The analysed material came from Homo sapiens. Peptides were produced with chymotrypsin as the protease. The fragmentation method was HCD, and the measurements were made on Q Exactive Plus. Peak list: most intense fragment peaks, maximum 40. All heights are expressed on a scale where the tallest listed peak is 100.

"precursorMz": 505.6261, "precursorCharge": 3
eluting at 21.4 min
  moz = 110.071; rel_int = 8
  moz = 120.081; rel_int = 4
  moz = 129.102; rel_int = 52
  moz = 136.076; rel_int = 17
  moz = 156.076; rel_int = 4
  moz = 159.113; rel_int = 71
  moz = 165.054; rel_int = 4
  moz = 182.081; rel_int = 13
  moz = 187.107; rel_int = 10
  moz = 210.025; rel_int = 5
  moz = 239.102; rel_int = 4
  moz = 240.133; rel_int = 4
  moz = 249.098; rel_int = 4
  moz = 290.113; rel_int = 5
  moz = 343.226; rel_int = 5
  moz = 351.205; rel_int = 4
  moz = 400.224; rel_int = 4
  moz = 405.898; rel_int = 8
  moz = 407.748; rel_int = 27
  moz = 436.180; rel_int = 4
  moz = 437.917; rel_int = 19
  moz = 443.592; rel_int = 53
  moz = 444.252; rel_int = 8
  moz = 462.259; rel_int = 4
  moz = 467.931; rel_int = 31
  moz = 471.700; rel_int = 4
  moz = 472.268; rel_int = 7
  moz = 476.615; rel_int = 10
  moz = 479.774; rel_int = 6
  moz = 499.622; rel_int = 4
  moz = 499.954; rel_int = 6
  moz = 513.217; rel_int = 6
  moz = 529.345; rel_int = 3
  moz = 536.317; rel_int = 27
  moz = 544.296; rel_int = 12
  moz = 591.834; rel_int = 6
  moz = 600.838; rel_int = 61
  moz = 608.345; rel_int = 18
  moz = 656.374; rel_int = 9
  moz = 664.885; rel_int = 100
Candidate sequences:
#1 SVKEKEERGIARL (prob. 0.99)
Modified residues: none; Elemental formula: C64H115N21O21; Calculated mass: 1513.8576 Da; Explained intensity: 61%; Bonds covered: 8 of 12; Source protein: Structural maintenance of chromosomes protein 3 (SMC3, Q9UQE7); Location: 353-365; Organism: Homo sapiens; Neutral mass: 1513.856 Da; Termini: one end was not made by the enzyme; Order not shown by the fragments: G9-L13
Peak assignments: 664.89 is y11++ | 159.11 is a2+ | 600.84 is y10++ | 443.59 is y11+++ | 407.75 is y7++ | 536.32 is y9++ | 476.62 is y12+++ | 187.11 is b2+ | 656.37 is y11-NH3++ | 472.27 is y8++ | 499.95 is prec-NH3+++ | 591.83 is y10-H2O++ | 343.23 is y6++ | 499.62 is prec-H2O+++ | 529.35 is y5+